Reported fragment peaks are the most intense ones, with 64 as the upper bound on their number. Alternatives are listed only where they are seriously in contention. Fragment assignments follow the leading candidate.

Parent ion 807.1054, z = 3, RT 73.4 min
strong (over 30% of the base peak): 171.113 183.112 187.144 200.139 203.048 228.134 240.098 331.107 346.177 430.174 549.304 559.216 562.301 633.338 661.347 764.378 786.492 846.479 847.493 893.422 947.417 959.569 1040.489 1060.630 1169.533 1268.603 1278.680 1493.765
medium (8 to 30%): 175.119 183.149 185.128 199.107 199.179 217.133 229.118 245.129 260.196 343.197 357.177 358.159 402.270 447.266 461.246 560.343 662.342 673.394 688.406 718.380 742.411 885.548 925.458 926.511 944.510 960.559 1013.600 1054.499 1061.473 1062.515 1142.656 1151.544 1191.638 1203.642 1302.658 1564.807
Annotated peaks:
447.266	y4
560.343	y5 +I
688.406	y6 +Q
846.479	y8 +GT
959.569	y9 +I
1191.638	y11 +MT
1278.680	y12 +S
1493.765	y14 +SQ
1564.807	y15 +A
944.510	y18(2+) +PLL
199.107	b2 +TP
346.177	b3 +F
742.411	b7
171.113	a2
343.197	internal TQI
Assignment: TPFVSPLLASQSMTIGTQIGSRK, confident, 99%
Modifications: none
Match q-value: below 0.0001

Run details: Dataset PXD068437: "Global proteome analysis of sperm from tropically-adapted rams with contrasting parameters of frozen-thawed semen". The sample analysed here came from Ovis aries. The sample: strain: hair sheep. The protein sample was treated with trypsin for digestion. Measurements were performed with Q Exactive Plus as the instrument.